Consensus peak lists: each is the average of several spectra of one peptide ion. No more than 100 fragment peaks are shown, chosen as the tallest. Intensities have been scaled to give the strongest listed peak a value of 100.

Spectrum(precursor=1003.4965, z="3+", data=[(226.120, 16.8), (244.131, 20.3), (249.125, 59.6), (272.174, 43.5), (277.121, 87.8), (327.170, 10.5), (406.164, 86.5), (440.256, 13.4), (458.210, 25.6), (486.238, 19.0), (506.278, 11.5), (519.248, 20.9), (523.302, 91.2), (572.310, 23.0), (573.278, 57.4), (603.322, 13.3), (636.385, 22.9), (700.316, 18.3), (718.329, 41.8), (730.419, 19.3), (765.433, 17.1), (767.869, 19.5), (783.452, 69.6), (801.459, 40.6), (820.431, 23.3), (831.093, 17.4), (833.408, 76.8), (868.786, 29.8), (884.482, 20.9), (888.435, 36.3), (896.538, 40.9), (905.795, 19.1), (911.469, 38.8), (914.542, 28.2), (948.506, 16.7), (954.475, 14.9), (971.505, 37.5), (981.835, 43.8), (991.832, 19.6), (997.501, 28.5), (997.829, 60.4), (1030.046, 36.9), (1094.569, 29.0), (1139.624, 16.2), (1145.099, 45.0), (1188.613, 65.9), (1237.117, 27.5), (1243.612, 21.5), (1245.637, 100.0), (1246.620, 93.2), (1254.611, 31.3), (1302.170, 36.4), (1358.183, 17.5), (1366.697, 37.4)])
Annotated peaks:
| m/z | ion |
|---|---|
| 249.13 | a2 |
| 272.17 | y2 |
| 277.12 | b2 |
| 406.16 | b3 |
| 440.26 | y8-NH3++ |
| 506.28 | y5-NH3 |
| 519.25 | b4 |
| 523.30 | y5 |
| 636.39 | y6 |
| 783.45 | y7 |
| 820.43 | y14++ |
| 884.48 | y15++ |
| 896.54 | y8 |
| 911.47 | y23+++ |
| 948.51 | y16++ |
| 954.48 | y24+++ |
| 997.50 | precursor-H2O+++ |
| 997.83 | precursor-NH3+++ |
| 1030.05 | y17++ |
| 1094.57 | y18++ |
| 1139.62 | y10 |
| 1145.10 | y19++ |
| 1188.61 | y20++ |
| 1237.12 | y21-NH3++ |
| 1243.61 | b20++ |
| 1245.64 | y21++ |
| 1302.17 | y22++ |
| 1358.18 | y23-NH3++ |
| 1366.70 | y23++ |
Shortlist:
1. FEELNSTEYQKRNETNELFIPPGPR (99%)
Calculated monoisotopic mass: 3007.4676 Da
Explained intensity: 60%
Cleavages seen: 17 of 24
Organism: Escherichia coli
Order not shown by the fragments: R12-T15, N16-E17, P21-G23, P24-R25

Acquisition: The origin of the sample is Escherichia coli. Fragmented by HCD.